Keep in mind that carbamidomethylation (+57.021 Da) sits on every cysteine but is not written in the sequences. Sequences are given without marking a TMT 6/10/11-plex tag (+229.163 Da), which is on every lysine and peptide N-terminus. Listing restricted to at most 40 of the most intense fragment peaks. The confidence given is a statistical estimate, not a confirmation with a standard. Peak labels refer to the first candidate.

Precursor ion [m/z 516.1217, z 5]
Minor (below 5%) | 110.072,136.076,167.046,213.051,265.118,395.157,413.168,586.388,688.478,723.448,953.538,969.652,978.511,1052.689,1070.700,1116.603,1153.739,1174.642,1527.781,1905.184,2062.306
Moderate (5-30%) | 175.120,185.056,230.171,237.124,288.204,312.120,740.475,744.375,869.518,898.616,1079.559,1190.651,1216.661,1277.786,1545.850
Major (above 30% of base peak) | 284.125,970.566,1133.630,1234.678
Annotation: tag ion (230.171), b2 (688.478), b4 (898.616), b5 (969.652), b6-H2O (1052.689), b6 (1070.700), b7-H2O (1153.739), y8 (1277.786)
Best match: TKPLATTQPAKTSTSK
Match confidence: 90%
Alternative assignments: none in contention
Modified residues: only the fixed ones
Molecular formula: C103[13C]16H206N24[15N]4O33
Monoisotopic mass: 2575.5720 Da
Backbone bonds with an ion: 5 of 15
From protein: Microtubule-associated protein 4 (MAP4, P27816)
Position in protein: 701-716
Organism: Homo sapiens
Neutral mass: 2575.572 Da
Order not fixed by the main ion series: T1-K2, P3-L4, T7-Q8, P9-K16

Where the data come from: The sample analysed here came from Homo sapiens. The sample: strain: iPSC line with NKX2-1 GFP and SFTPC tdTomato reporters; material: iPSC-derived alveolar epithelial type 2 cells; genotype: doxycycline-inducible KRAS G12D in AAVS1; extract: whole proteome; tmt mix: doxycycline vs vehicle. Peptides were produced with trypsin as the protease. The spectra were recorded on Q Exactive HF-X. Where isotope peaks gave a fragment's charge, it was converted to its singly charged m/z.